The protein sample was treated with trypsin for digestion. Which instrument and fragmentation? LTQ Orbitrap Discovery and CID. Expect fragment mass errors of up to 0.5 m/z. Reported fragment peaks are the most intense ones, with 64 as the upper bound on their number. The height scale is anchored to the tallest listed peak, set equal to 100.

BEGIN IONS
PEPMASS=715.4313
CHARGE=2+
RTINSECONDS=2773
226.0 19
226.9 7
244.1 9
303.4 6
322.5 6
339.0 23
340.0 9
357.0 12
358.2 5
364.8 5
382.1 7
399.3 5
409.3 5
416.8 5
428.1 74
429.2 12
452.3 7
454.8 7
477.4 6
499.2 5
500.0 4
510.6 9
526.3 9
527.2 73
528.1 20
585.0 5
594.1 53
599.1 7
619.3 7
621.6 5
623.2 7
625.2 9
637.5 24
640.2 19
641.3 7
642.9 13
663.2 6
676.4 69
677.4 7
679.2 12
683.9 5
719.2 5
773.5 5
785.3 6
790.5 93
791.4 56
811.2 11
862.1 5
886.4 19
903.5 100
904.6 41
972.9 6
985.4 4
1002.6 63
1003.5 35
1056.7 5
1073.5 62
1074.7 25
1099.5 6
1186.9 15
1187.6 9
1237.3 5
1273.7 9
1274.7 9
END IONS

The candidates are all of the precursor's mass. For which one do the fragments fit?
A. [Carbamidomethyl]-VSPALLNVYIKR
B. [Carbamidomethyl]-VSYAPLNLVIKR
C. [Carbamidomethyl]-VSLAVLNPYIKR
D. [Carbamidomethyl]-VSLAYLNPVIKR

Answer: C ([Carbamidomethyl]-VSLAVLNPYIKR). Totals of matched b and y ions: 7 for A, 8 for B, 17 for C and 11 for D.

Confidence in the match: very likely
Annotated peaks:
226.0 → b2-H2O
244.1 → b2
303.4 → y2
339.0 → b3-H2O
357.0 → b3
399.3 → y3-NH3
428.1 → b4
429.2 → b4 M+1
452.3 → y7(2+)
499.2 → a5
527.2 → b5
528.1 → b5 M+1
594.1 → y10(2+)
637.5 → y11(2+)
640.2 → b6
641.3 → b6 M+1
676.4 → y5
677.4 → y5 M+1
773.5 → y6-NH3
790.5 → y6
791.4 → y6 M+1
886.4 → y7-NH3
903.5 → y7
904.6 → y7 M+1
985.4 → y8-NH3
1002.6 → y8
1003.5 → y8 M+1
1073.5 → y9
1074.7 → y9 M+1
1186.9 → y10
1273.7 → y11
1274.7 → y11 M+1